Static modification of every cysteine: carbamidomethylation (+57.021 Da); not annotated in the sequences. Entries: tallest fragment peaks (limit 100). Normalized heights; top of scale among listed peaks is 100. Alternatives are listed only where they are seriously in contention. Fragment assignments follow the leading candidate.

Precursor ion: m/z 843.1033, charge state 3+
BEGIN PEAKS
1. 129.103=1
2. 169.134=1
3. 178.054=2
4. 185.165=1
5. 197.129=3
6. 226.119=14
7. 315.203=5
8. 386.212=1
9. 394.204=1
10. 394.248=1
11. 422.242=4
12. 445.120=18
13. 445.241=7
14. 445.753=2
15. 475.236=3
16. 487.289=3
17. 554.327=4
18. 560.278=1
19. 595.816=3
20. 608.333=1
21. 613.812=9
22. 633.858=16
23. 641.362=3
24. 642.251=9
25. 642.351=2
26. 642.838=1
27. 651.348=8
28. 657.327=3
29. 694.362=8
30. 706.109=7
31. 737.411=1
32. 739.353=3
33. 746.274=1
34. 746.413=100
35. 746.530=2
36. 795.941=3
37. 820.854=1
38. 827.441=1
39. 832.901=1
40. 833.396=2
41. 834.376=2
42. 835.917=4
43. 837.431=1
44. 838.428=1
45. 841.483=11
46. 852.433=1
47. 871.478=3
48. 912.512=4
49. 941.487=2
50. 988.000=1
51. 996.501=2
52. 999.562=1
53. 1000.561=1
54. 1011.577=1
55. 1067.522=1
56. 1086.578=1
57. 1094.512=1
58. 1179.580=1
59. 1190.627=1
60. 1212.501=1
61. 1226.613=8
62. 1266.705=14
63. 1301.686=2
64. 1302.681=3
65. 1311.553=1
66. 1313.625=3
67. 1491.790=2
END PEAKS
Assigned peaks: y1-H2O+ (129.103), y3+ (315.203), b4+ (394.248), y6+ (554.327), y12++ (613.812), y7+ (641.362), b13-H2O++ (642.351), b13-NH3++ (642.838), b13++ (651.348), y13++ (657.327), y8+ (827.441), parent-NH3+++ (837.431), y9+ (941.487), b10+ (999.562), b10+ iso1 (1000.561), y21++ (1067.522), b11+ (1086.578), y12+ (1226.613), b13+ (1301.686), b13+ iso1 (1302.681), y13+ (1313.625)
What it could be: {"KPPAPPSPVQSQSPSTNWSPAAPAK": "90%"}
PTMs: none
Elemental formula: C113H175N31O35
Monoisotopic mass: 2526.2867 Da
Share of listed intensity explained: 18%
Organism: Rattus norvegicus

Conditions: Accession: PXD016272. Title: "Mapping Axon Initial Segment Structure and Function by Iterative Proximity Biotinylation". The sample was obtained from Rattus norvegicus. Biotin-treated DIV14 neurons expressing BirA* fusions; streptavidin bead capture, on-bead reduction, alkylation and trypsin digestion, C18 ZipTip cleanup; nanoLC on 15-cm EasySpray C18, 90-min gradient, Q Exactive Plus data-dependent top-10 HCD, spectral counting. The sample: strain: Sprague-Dawley; material: primary hippocampal neurons; extract: streptavidin pull-down of biotinylated proteins. The proteins were cleaved with trypsin. Fragmentation technique: HCD.